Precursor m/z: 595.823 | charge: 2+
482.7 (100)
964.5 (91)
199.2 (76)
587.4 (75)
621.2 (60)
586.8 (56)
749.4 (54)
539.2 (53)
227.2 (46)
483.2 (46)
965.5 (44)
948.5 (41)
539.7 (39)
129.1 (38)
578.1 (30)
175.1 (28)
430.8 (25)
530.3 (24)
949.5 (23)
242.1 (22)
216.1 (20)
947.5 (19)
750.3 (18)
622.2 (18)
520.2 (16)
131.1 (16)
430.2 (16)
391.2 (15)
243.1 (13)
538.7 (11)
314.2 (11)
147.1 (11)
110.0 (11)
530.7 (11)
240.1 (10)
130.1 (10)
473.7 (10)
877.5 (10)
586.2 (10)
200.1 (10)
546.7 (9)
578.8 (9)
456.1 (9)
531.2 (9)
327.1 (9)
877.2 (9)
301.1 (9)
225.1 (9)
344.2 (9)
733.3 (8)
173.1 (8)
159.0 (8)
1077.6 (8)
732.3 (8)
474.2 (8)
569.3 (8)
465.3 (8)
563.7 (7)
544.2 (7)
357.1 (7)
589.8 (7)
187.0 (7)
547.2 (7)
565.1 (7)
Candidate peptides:
* LLSQKTESER, 99%
Modifications: none | Theoretical neutral mass: 1189.6303 Da | Bonds covered: 8 of 9 | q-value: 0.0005 | Protein match: Envoplakin (EVPL, Q92817) | Residues: 1619-1628 | Measured neutral mass: 1189.631 Da | Order taken from the database: S8-E9
Interpreted peaks: y_1 175.1, a_2 199.2, b_2 227.2, b_3 314.2, y_3 391.2, y_8^2+ 482.7, y_4 520.2, y_9^2+ 539.2, parent-H2O^2+ 586.8, y_5 621.2, y_5 isotope 622.2, y_6-NH3 732.3, y_6 749.4, y_6 isotope 750.3, y_7 877.5, y_8 964.5, y_8 isotope 965.5, y_9 1077.6

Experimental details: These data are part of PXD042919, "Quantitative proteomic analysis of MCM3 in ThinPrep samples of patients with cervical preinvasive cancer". Taxonomy: Homo sapiens. The sample: material: cervical cytology cells (ThinPrep liquid-based sample); method: Orbitrap Fusion Lumos, DDA. Proteins were proteolysed with trypsin. The fragment scans are low resolution (about ±0.5 m/z).